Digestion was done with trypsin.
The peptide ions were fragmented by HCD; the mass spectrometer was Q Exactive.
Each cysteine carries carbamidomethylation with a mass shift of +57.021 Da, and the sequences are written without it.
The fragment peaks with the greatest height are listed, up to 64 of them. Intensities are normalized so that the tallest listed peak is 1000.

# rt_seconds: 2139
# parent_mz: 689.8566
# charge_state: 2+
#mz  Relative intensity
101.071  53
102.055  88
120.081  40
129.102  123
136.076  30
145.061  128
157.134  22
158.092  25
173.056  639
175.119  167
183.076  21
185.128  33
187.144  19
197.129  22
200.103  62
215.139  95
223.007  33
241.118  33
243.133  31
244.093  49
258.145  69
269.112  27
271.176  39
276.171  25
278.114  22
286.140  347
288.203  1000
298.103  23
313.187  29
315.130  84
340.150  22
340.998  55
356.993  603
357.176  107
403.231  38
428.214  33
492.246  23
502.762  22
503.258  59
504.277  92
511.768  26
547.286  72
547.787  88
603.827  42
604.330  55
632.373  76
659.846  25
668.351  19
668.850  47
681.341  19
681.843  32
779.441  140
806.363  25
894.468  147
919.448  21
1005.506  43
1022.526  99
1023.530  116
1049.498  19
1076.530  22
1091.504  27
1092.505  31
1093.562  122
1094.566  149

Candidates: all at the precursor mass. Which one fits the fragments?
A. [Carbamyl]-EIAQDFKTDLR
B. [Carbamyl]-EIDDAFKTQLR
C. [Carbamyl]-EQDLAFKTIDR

Answer A: [Carbamyl]-EIAQDFKTDLR.

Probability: 90%
Labelled peaks: 101.071 -> Q immonium, 102.055 -> E immonium, 120.081 -> F immonium, 145.061 -> a1, 157.134 -> int IA-CO, 158.092 -> y1-NH3, 173.056 -> b1, 175.119 -> y1, 185.128 -> int IA, 200.103 -> int AQ, 244.093 -> int QD, 258.145 -> a2, 271.176 -> y2-NH3, 276.171 -> int FK, 286.140 -> b2, 288.203 -> y2, 313.187 -> int IAQ, 315.130 -> int AQD, 357.176 -> b3, 403.231 -> y3, 428.214 -> int IAQD, 492.246 -> int DFKT, 502.762 -> y8-H2O 2+, 503.258 -> y8-NH3 2+, 504.277 -> y4, 511.768 -> y8 2+, 547.286 -> y9 2+, 547.787 -> y9 2+ iso1, 603.827 -> y10 2+, 604.330 -> y10 2+ iso1, 632.373 -> y5, 681.341 -> prec-NH3 2+, 681.843 -> prec-NH3 2+ iso1, 779.441 -> y6, 894.468 -> y7, 1005.506 -> y8-NH3, 1022.526 -> y8, 1023.530 -> y8 iso1, 1076.530 -> y9-NH3, 1091.504 -> b9, 1092.505 -> b9 iso1, 1093.562 -> y9, 1094.566 -> y9 iso1